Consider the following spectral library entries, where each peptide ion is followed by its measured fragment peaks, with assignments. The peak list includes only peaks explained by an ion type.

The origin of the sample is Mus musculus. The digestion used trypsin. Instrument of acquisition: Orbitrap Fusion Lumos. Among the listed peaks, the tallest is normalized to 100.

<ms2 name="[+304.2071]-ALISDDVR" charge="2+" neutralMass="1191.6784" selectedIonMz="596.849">
<Mz>112.088 158.093 175.120 257.163 274.188 305.217 318.094 348.260 389.216 489.338 591.276 602.423 919.508</Mz>
<y>3 7 31 7 100 9 3 3 13 17 3 9 13</y>
<label>"immonium R-NH3" "y1-NH3+" "y1+" "y2-NH3+" "y2+" "intact tag" "int. SDD" "a1+" "y3+" "b2+" "y5+" "b3+" "b6+"</label>
</ms2>
Match confidence: very high, 99%

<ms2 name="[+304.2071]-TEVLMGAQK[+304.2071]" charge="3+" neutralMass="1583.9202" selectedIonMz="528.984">
<Mz>101.071 102.056 104.053 189.072 281.682 305.215 406.266 451.322 535.304 562.354 579.380 606.384 634.375 707.445 747.460 878.490</Mz>
<y>20 9 44 7 13 18 9 70 62 16 11 16 100 13 64 8</y>
<label>"immonium Q" "immonium E" "immonium M" "int. MG" "y2-NH3++" "intact tag" "b1+" "y1+" "b2+" "y2-NH3+" "y2+" "a3+" "b3+" "y4+" "b4+" "b5+"</label>
</ms2>
Match confidence: very high, 99%

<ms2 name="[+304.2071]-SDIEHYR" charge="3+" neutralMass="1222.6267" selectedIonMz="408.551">
<Mz>102.055 110.072 112.087 136.076 157.109 158.093 175.120 238.125 239.115 249.099 267.110 273.136 293.642 301.131 305.217 321.157 338.184 359.191 364.253 392.249 412.163 430.173 458.215 475.243 489.265 495.223 507.275 586.276 592.361 604.286 620.361 717.371 721.407 749.403 814.390 832.399</Mz>
<y>26 57 3 10 1 7 37 22 2 12 9 6 6 8 8 8 33 1 3 14 2 3 8 44 4 1 100 12 5 33 12 9 2 5 1 7</y>
<label>"immonium E" "immonium H" "immonium R-NH3" "immonium Y" "y1-H2O+" "y1-NH3+" "y1+" "y3++" "int. EH-CO" "int. EH-H2O" "int. EH" "int. HY-CO" "y4-H2O++" "int. HY" "intact tag" "y2-NH3+" "y2+" "y5++" "a1+" "b1+" "int. EHY-H2O" "int. EHY" "y3-NH3+" "y3+" "b2-H2O+" "int. DIEH" "b2+" "y4-H2O+" "a3+" "y4+" "b3+" "y5+" "a4+" "b4+" "y6-H2O+" "y6+"</label>
</ms2>
Match confidence: very high, 99%